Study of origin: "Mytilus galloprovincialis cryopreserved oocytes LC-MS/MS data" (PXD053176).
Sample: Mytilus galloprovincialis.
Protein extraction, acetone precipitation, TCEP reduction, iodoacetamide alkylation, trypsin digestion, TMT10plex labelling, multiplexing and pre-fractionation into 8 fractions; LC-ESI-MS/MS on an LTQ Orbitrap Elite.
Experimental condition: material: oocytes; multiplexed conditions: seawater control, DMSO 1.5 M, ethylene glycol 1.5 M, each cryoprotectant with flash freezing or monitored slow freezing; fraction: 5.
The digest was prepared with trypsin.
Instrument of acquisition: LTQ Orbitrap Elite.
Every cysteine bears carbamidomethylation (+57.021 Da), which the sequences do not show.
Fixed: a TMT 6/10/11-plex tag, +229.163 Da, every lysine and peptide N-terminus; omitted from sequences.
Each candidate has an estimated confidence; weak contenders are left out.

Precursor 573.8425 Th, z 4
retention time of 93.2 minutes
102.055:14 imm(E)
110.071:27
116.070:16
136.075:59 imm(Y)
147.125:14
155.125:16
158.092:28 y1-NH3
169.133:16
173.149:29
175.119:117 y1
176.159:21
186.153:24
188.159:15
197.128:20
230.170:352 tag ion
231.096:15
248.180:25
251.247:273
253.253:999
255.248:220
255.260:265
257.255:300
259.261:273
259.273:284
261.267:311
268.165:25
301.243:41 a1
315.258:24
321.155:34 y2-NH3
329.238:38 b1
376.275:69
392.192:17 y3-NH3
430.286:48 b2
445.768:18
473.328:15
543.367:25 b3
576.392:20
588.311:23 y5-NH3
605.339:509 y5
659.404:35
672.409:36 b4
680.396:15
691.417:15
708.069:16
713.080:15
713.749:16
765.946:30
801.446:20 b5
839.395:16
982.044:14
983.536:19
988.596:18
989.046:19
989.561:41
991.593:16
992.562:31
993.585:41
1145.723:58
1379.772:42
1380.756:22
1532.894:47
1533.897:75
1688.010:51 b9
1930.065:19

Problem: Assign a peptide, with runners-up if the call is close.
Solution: VTLEEGKKDPVAYR
Probability: 0.99

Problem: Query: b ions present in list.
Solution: b1, b2, b3, b4, b5 and b9.

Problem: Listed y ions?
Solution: y1 and y5.

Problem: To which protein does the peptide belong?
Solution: Probable glutamine--tRNA ligase (MGAL_10B092239B, A0A8B6FWA8), residues 422 to 435.